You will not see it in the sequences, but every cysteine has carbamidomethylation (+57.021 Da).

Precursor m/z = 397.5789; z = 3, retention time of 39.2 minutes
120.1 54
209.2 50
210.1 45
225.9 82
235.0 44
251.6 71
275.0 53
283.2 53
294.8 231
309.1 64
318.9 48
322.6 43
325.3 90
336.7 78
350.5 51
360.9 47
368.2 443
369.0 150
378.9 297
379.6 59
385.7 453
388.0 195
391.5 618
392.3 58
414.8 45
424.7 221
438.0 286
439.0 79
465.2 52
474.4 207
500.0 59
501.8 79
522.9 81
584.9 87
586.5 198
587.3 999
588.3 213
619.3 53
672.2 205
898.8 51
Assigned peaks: 275.0 [y2], 388.0 [y3], 294.8 [y5^2+], 368.2 [y6^2+], 424.7 [y7^2+], 474.4 [y8^2+], 465.2 [y8-H2O^2+], 225.9 [b2-H2O], 438.0 [b4-H2O], 672.2 [b6-H2O], 336.7 [b6-H2O^2+], 522.9 [b9^2+ or y9-H2O^2+], 391.5 [p-H2O^3+], 120.1 [imm(F)], 439.0 [b4-H2O isotope]
Match: QDVIFSLLKK
Estimated probability: 99%
Elemental formula: C56H95N13O15
Monoisotopic mass: 1189.7071 Da
Share of listed intensity explained: 46%
Cleavages seen: 6 of 9

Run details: The proteins were cleaved with trypsin. The instrument was LTQ Orbitrap, and the fragmentation method was CID. The fragment scans are low resolution (about ±0.5 m/z).